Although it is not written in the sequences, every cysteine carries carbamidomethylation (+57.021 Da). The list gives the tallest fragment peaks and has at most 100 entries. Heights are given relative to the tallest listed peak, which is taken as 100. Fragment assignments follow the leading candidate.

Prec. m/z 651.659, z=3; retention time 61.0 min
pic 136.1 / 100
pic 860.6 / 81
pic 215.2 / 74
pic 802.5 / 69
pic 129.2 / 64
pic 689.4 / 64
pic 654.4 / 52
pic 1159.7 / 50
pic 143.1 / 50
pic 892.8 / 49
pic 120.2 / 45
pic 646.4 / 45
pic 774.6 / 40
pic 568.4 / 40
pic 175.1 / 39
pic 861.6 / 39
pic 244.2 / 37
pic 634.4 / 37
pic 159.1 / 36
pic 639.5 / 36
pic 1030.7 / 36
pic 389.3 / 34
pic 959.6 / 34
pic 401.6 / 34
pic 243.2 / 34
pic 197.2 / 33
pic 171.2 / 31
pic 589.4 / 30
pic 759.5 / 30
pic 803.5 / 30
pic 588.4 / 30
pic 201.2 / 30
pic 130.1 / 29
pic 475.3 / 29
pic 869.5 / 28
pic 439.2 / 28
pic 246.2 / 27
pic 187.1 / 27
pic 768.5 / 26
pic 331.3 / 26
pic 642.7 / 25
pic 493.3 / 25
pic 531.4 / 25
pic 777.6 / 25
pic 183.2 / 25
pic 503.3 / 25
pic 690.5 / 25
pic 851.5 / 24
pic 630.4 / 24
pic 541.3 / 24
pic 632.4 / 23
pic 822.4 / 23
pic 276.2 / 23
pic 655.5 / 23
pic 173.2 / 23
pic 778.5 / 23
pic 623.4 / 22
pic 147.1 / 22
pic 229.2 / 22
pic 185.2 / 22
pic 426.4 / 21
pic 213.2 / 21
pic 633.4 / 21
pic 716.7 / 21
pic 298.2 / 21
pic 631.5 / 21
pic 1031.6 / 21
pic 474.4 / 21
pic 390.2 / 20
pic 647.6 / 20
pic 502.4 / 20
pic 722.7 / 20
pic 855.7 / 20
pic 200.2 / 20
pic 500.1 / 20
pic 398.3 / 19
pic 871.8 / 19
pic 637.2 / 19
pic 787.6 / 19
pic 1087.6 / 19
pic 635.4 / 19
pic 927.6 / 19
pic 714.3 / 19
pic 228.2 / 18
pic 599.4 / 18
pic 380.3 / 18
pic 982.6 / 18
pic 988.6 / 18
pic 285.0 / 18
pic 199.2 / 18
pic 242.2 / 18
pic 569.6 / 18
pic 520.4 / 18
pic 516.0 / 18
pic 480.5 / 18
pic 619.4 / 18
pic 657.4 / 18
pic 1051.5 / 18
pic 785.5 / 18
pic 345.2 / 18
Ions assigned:
| m/z | ion |
|---|---|
| 136.1 | imm. Y |
| 175.1 | y1 |
| 215.2 | a2 |
| 243.2 | b2 |
| 380.3 | y6++ |
| 480.5 | y8++ |
| 493.3 | a4 |
| 503.3 | b4-H2O |
| 516.0 | y9++ |
| 531.4 | y4 |
| 637.2 | y11++ |
| 646.4 | y5 |
| 647.6 | y5 M+1 |
| 654.4 | b11++ |
| 759.5 | y6 |
| 774.6 | y13++ |
| 860.6 | y7 |
| 861.6 | y7 M+1 |
| 959.6 | y8 |
| 1030.7 | y9 |
| 1031.6 | y9 M+1 |
| 1159.7 | y10 |
ID: ELYDCIEAVTIDDIKR, 99%
Calculated mass: 1951.9561 Da | Explained intensity: 29% | Source protein: Mitochondrial-processing peptidase subunit alpha (A0A913YXZ6) | Location: 468-483 | Protein's organism: Exaiptasia diaphana | Measured neutral mass: 1951.955 Da | Stretches of unproven order: E1-L2, D4-C5, D13-K15

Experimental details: Organism: Exaiptasia diaphana. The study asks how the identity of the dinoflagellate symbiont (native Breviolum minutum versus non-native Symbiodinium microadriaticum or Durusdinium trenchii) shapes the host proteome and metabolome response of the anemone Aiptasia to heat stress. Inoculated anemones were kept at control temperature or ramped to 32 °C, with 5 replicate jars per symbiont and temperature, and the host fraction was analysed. Experimental condition: material: host tissue fraction (symbionts removed). Proteins were proteolysed with trypsin. The measurements used Orbitrap Fusion Lumos as the mass spectrometer and HCD for fragmentation. MS2 resolution: low (0.5 m/z tolerance).